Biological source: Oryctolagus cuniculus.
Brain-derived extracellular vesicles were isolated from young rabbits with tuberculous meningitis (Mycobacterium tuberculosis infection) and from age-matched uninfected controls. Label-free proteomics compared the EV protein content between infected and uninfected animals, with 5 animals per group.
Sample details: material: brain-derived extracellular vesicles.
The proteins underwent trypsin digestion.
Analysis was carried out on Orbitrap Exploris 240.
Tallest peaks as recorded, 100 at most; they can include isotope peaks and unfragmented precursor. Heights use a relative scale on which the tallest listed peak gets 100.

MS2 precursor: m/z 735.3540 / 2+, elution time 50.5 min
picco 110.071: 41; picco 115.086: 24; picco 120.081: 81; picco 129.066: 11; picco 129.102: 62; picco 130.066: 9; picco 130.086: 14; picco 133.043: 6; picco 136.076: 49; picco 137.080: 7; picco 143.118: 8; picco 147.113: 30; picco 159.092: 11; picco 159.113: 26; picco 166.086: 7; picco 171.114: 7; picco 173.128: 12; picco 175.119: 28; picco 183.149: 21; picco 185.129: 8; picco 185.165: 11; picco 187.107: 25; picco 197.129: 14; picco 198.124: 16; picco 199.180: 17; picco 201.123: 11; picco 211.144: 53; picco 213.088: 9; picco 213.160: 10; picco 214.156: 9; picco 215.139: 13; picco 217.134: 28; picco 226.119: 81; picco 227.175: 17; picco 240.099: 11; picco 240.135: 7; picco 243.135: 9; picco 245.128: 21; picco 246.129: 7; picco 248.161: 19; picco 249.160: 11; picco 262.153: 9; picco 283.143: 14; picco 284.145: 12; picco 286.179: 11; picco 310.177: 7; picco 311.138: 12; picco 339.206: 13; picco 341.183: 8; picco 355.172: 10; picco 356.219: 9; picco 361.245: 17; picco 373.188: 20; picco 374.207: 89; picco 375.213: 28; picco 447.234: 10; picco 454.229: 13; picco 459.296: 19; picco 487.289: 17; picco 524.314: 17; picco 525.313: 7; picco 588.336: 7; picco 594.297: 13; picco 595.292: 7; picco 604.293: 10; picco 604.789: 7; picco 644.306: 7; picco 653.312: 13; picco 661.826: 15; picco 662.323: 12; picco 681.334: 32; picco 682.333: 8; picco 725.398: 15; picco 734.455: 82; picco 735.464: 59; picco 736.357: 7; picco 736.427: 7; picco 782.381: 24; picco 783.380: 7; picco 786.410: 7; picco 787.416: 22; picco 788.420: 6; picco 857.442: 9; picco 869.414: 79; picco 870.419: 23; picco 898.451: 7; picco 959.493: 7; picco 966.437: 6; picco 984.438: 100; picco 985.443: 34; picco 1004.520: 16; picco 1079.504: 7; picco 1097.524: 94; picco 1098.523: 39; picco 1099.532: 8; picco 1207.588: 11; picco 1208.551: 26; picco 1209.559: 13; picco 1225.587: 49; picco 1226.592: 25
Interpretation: FPQLC[+57.0215]KFC[+57.0215]DVR
Confidence in the match: 0.99
Modified residues: carbamidomethylation on C5 and carbamidomethylation on C8
Elemental formula: C65H100N18O17S2
Theoretical neutral mass: 1468.6955 Da
Mass error: -1.4 ppm
Bonds covered: 5 of 10
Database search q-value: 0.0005
Order taken from the database: C5-V10
Assignments: 120.081 imm F, 133.043 imm C(cam), 175.119 y1, 217.134 a2, 245.128 b2, 246.129 b2 isotope, 339.206 int(PQL), 355.172 b3-H2O, 373.188 b3, 604.293 y9-H2O 2+, 653.312 y10-NH3 2+, 661.826 y10 2+, 662.323 y10 2+ isotope, 966.437 y7-H2O, 984.438 y7, 985.443 y7 isotope, 1079.504 y8-H2O, 1097.524 y8, 1098.523 y8 isotope, 1099.532 y8 2nd isotope, 1208.551 y9-NH3, 1209.559 y9-NH3 isotope, 1225.587 y9, 1226.592 y9 isotope